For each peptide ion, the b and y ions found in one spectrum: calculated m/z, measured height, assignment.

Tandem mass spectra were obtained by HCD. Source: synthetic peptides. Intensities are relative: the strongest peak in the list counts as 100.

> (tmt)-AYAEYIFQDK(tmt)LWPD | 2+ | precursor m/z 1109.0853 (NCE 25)
231.098 2 y2
301.207 3 b1
417.177 3 y3
464.271 3 b2
535.308 3 b3
664.350 5 b4
827.414 4 b5
844.458 8 b10 2+
887.519 10 y5
901.000 26 b11 2+
940.498 4 b6
994.040 100 b12 2+
1002.546 3 y6
1042.567 2 b13 2+
1087.566 2 b7
1215.625 2 b8
1277.673 3 y8
1330.652 5 b9
1390.757 2 y9

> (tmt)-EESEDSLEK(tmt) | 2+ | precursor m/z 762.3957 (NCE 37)
359.213 38 b1
376.276 69 y1
488.255 39 b2
505.318 30 y2
575.287 15 b3
618.402 14 y3
704.330 20 b4
705.434 69 y4
819.357 100 b5
820.461 13 y5
906.389 32 b6
949.504 9 y6
1019.473 21 b7
1036.536 25 y7
1148.516 37 b8
1165.579 23 y8

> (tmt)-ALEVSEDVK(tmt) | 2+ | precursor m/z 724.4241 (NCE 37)
301.207 70 b1
376.276 55 y1
414.291 41 b2
475.344 100 y2
543.334 99 b3
590.371 23 y3
642.402 38 b4
719.414 13 y4
729.434 18 b5
806.446 44 y5
858.477 14 b6
905.514 27 y6
973.504 79 b7
1034.557 22 y7
1072.572 15 b8
1147.641 18 y8

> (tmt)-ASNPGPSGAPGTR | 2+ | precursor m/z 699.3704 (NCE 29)
175.119 19 y1
301.207 32 b1
388.239 24 b2
430.241 24 y4
448.733 6 y10 2+
501.278 8 y5
502.282 86 b3
558.299 5 y6
599.335 5 b4
656.357 19 b5
742.384 16 y8
799.406 14 y9
840.441 5 b7
896.458 100 y10
897.463 46 b8
968.500 64 b9
1010.501 18 y11
1097.533 39 y12
1122.574 2 b11
1223.622 14 b12

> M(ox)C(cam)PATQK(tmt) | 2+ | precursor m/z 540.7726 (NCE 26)
308.073 58 b2
376.276 13 y1
387.240 47 y5 2+
405.126 2 b3
467.255 5 y6 2+
476.163 6 b4
504.334 13 y2
577.211 4 b5
605.382 18 y3
676.419 2 y4
773.472 100 y5